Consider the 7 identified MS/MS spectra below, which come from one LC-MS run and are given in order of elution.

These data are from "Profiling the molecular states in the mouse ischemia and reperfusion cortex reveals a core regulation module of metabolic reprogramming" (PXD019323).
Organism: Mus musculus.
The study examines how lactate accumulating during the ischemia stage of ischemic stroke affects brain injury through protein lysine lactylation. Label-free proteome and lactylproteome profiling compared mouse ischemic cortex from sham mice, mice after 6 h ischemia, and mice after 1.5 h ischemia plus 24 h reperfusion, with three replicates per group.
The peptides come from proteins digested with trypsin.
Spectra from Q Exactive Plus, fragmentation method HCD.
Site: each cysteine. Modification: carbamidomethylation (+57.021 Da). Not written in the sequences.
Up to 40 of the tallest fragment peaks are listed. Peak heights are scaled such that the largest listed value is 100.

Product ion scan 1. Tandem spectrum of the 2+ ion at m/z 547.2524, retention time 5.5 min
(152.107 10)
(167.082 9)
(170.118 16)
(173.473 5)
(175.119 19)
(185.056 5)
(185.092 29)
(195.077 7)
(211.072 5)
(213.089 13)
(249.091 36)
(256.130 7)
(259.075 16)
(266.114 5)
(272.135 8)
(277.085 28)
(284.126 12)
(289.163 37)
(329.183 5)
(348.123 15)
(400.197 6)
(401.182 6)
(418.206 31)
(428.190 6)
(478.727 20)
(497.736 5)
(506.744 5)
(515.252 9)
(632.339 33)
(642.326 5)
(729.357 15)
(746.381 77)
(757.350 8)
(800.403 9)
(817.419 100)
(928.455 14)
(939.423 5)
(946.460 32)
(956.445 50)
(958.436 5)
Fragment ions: y1 175.119, b2-64 213.089, a2 249.091, b2-18 259.075, y2-17 272.135, b2 277.085, b3-64 284.126, y2 289.163, internal NK(+86.04) 329.183, b3 348.123, y3-18 400.197, y3-17 401.182, y3 418.206, prec-64^2 515.252, y4 632.339, y5-17 729.357, y5 746.381, y6 817.419, y7-18 928.455, y7 946.460
Best match: M(+15.99)EANK(+86.04)ENR (very likely, 90%)
Mods: oxidation on M1 and hydroxyisobutyrylation on K5
Protein: Stathmin (Stmn1, P54227)
Residues: 105-112
Species: Mus musculus

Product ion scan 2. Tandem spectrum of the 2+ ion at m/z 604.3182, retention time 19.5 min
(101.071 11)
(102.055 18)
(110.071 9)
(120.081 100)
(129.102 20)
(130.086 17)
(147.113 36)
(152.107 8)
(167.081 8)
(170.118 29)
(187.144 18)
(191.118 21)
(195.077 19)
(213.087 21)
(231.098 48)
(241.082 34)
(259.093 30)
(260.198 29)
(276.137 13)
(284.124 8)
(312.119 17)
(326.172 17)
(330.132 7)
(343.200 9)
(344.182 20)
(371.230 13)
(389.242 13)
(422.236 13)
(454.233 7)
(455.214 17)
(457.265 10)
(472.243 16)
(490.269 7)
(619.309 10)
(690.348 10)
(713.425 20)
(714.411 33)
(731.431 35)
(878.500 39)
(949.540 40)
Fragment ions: Imm-Q 101.071, a1 102.055, Imm-F 120.081, y1-18 129.102, y1-17 130.086, y1 147.113, a2 231.098, b2-18 241.082, b2 259.093, y2 260.198, internal FQ 276.137, b3-18 312.119, internal K(+86.04)E-18 326.172, b3 330.132, internal QK(+86.04) 343.200, internal K(+86.04)E 344.182, y3-18 371.230, y3 389.242, internal QK(+86.04)E-18 454.233, internal K(+86.04)EI 457.265, internal QK(+86.04)E 472.243, internal FQK(+86.04) 490.269, internal FQK(+86.04)E 619.309, y5-18 713.425, y5-17 714.411, y5 731.431, y6 878.500, y7 949.540
Best match: EEAFQK(+86.04)EIK (very likely, 90%)
Mods: hydroxyisobutyrylation on K6
Protein: CAP-Gly domain-containing linker protein 1 (Clip1, Q922J3)
Residues: 534-542
Species: Mus musculus

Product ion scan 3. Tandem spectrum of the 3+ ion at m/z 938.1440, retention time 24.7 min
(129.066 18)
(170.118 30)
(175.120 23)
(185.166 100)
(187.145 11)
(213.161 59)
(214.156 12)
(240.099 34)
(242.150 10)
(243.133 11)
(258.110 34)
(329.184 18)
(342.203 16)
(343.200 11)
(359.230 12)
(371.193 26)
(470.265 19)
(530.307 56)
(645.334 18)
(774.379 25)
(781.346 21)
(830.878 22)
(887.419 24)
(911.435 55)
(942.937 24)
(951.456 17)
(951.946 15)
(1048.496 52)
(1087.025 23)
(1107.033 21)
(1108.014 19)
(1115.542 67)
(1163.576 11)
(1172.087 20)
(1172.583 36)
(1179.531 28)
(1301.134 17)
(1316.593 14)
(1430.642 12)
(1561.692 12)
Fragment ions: y1 175.120, a2 185.166, b2 213.161, internal QL-28 214.156, internal EQ-18 240.099, internal QL 242.150, internal IE 243.133, internal EQ 258.110, internal GGK(+86.04) 329.184, b3 342.203, internal K(+86.04)Q 343.200, internal IEQ 371.193, b4 470.265, y4 530.307, y5 645.334, y6 774.379, y12^2 781.346, y13^2 830.878, y14^2 887.419, y7 911.435, y15-17^2 942.937, y15^2 951.456, y8 1048.496, y17^2 1087.025, y18-17^2 1107.033, y18^2 1115.542, y19-17^2 1163.576, y19^2 1172.087, y19^2 13C 1172.583, y9 1179.531, y10 1316.593, y11 1430.642, y12 1561.692
Best match: VIEQLGGK(+86.04)QLVMNHMHHEDQQVR (very likely, 90%)
Mods: hydroxyisobutyrylation on K8
Protein: V-type proton ATPase subunit H (Atp6v1h, Q8BVE3)
Residues: 427-449
Species: Mus musculus

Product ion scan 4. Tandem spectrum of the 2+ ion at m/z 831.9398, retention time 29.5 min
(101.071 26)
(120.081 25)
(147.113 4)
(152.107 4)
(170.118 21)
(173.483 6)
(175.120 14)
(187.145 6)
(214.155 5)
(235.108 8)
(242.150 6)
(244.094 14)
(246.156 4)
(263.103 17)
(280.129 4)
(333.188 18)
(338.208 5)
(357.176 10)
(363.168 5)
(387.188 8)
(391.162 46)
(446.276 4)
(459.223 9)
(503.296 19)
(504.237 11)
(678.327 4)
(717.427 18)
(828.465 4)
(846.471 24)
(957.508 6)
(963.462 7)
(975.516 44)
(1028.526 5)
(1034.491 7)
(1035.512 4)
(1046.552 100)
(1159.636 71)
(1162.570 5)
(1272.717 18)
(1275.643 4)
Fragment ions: Imm-Q 101.071, Imm-F 120.081, y1 175.120, internal QL-28 214.155, a2 235.108, internal QL 242.150, internal DQ 244.094, y2 246.156, b2 263.103, y3 333.188, internal DQL 357.176, a3 363.168, b3 391.162, y4 446.276, y5 503.296, y6 717.427, y7-18 828.465, y7 846.471, y8-18 957.508, y8 975.516, y9 1046.552, y10 1159.636, y11 1272.717
Best match: FDQLLAEEK(+86.04)GISAR (very likely, 90%)
Mods: hydroxyisobutyrylation on K9
Protein: Myosin-10 (Myh10, Q61879)
Residues: 1453-1466
Species: Mus musculus

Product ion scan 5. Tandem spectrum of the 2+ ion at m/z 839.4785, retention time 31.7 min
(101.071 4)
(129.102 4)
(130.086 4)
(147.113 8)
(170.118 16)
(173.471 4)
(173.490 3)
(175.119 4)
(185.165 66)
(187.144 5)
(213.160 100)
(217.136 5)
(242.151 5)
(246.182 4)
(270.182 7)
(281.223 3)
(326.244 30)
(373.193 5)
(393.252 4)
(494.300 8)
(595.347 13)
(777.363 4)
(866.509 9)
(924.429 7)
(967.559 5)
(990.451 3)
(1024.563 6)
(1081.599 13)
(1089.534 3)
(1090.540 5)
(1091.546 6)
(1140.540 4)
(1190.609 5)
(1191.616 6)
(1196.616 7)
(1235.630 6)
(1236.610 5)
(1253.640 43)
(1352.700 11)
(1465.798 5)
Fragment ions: y1-18 129.102, y1-17 130.086, y1 147.113, a2 185.165, b2 213.160, y2 246.182, internal LVG 270.182, b3 326.244, y3 393.252, y4 494.300, y5 595.347, y7 866.509, y8 967.559, y9 1024.563, y10 1081.599, y11 1196.616, y12-18 1235.630, y12-17 1236.610, y12 1253.640, y13 1352.700, y14 1465.798
Best match: LVLVGDGGTGK(+86.04)TTFVK (very likely, 90%)
Mods: hydroxyisobutyrylation on K11
Protein: GTP-binding nuclear protein Ran (Ran, P62827)
Residues: 13-28
Species: Mus musculus

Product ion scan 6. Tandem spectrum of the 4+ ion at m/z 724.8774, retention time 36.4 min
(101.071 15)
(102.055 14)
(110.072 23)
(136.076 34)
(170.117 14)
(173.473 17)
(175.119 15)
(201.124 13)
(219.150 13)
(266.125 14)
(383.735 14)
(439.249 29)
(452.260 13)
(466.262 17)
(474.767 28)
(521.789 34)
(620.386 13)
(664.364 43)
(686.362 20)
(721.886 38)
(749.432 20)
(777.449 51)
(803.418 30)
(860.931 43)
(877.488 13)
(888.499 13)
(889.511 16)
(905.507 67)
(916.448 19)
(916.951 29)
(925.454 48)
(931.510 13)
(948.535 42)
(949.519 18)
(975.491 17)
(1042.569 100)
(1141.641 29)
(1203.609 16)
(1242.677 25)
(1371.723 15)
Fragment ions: Imm-Q 101.071, Imm-E 102.055, Imm-H 110.072, Imm-Y 136.076, y1 175.119, internal TV 201.124, internal HQ 266.125, b7^2 439.249, b8^2 474.767, y8^2 521.789, b5 620.386, y5 664.364, y11^2 686.362, y12^2 721.886, b6 749.432, y6 777.449, y13^2 803.418, y14^2 860.931, b7 877.488, y7 905.507, y15-18^2 916.448, y15-18^2 13C 916.951, y15^2 925.454, b8-17 931.510, b8 948.535, y8 1042.569, y9 1141.641, y10 1242.677, y11 1371.723
Best match: KHQILEQAVEDYAETVHQLSK(+86.04)TSR (very likely, 90%)
Mods: hydroxyisobutyrylation on K21
Protein: Spectrin beta chain, non-erythrocytic 1 (Sptbn1, Q62261)
Residues: 1633-1656
Species: Mus musculus

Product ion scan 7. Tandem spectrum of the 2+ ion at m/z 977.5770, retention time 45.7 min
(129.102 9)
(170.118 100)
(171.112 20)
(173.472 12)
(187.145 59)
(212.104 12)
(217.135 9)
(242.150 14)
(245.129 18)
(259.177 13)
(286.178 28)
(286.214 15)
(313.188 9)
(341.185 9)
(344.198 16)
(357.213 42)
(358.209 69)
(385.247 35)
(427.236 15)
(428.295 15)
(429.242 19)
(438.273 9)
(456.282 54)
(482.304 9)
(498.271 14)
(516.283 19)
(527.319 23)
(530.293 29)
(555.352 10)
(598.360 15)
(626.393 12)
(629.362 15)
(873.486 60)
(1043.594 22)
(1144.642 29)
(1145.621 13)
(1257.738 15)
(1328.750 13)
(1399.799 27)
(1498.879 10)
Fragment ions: y1-18 129.102, b2 171.112, internal PN 212.104, internal PF-28 217.135, b3 242.150, internal PF 245.129, internal AK(+86.04) 286.178, y3-17 341.185, internal PFV 344.198, internal AAK(+86.04) 357.213, y3 358.209, internal AK(+86.04)V 385.247, y4 429.242, b4-18 438.273, b4 456.282, internal PFVTA 516.283, y5 530.293, b5 555.352, b6 626.393, y6 629.362, y8 873.486, y10 1043.594, y11 1144.642, y12 1257.738, y13 1328.750, y14 1399.799, y15 1498.879
Best match: VAAK(+86.04)VAALTGLPFVTAPNK (very likely, 90%)
Mods: hydroxyisobutyrylation on K4
Protein: Fumarate hydratase, mitochondrial (Fh, P97807)
Residues: 290-308
Species: Mus musculus